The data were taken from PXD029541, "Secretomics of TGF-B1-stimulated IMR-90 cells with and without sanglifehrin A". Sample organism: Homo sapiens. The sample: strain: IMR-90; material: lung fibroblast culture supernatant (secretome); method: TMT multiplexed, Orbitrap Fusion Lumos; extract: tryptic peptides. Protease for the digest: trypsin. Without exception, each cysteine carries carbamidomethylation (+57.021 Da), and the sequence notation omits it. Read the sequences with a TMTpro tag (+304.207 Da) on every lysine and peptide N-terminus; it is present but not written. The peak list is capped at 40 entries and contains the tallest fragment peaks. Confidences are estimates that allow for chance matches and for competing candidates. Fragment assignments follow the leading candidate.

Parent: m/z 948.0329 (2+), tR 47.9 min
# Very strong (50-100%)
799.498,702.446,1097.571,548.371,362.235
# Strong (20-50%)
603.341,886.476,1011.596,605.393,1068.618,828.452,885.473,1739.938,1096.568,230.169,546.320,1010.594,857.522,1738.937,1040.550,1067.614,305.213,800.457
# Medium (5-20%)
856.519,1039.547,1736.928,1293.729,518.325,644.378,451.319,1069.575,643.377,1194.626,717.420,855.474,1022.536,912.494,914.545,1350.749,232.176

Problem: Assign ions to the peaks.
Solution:
y1 +K: 451.319
y2 +P: 548.371
y3 +G: 605.393
y4 +P: 702.446
y5 +P: 799.498
y6 +G: 856.519
y8 +PG: 1010.594
y9 +G: 1067.614
b1 +G: 362.235
b3 +PS: 546.320
b4 +G: 603.341
b6 +PQ: 828.452
b7 +G: 885.473
b9 +PG: 1039.547
b10 +G: 1096.568
a3: 518.325
a6: 800.457
cleaved tag: 305.213
b7 M+1: 886.476

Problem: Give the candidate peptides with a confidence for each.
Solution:
  GPSGPQGPGGPPGPK (confident)

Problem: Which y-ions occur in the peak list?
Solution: y1, y2, y3, y4, y5, y6, y8 and y9.

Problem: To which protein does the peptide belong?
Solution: Collagen alpha-1(I) chain (COL1A1, P02452), residues 416 to 430.

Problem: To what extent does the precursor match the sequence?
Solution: By calculation the m/z is 948.0352, which means an error of -2.4 ppm.

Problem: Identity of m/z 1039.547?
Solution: m/z 1039.547 is labelled b9, which refers to the first 9 residues (GPSGPQGPG), charge 1+.